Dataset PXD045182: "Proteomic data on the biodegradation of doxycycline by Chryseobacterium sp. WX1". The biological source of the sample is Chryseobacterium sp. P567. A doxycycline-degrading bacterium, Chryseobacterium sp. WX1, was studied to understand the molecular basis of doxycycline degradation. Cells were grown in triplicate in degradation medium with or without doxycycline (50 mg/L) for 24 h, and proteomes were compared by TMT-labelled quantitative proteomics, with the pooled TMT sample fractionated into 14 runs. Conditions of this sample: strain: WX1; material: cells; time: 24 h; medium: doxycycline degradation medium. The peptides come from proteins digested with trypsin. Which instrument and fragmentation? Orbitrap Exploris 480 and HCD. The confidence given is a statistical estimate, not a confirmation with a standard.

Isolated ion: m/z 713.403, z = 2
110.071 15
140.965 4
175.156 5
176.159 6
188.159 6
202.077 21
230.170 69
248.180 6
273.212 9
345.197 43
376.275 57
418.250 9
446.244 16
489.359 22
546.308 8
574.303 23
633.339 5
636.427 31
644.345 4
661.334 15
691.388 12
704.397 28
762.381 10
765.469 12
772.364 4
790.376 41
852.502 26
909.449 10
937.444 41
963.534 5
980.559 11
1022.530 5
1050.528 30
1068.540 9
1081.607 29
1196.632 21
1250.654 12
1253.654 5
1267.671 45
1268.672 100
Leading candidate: (tmt)-DTQSEFLK(tmt), 0.99
Modified residues: a TMT 6/10/11-plex tag on the N-terminus and a TMT 6/10/11-plex tag on K8
Monoisotopic mass: 1424.7917 Da
Bond coverage: 7 of 7
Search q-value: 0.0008
Source protein: Insulinase family protein (EU348_11810, A0A411DN86)
Position in protein: 505-512
Stretches of unproven order: none
Fragment assignments:
| m/z | ion |
|---|---|
| 230.170 | cleaved tag |
| 345.197 | b1+ |
| 376.275 | y1+ |
| 418.250 | a2+ |
| 446.244 | b2+ |
| 489.359 | y2+ |
| 546.308 | a3+ |
| 574.303 | b3+ |
| 633.339 | a4+ |
| 636.427 | y3+ |
| 661.334 | b4+ |
| 704.397 | p-H2O++ |
| 762.381 | a5+ |
| 765.469 | y4+ |
| 772.364 | b5-H2O+ |
| 790.376 | b5+ |
| 852.502 | y5+ |
| 909.449 | a6+ |
| 937.444 | b6+ |
| 963.534 | y6-NH3+ |
| 980.559 | y6+ |
| 1022.530 | a7+ |
| 1050.528 | b7+ |
| 1081.607 | y7+ |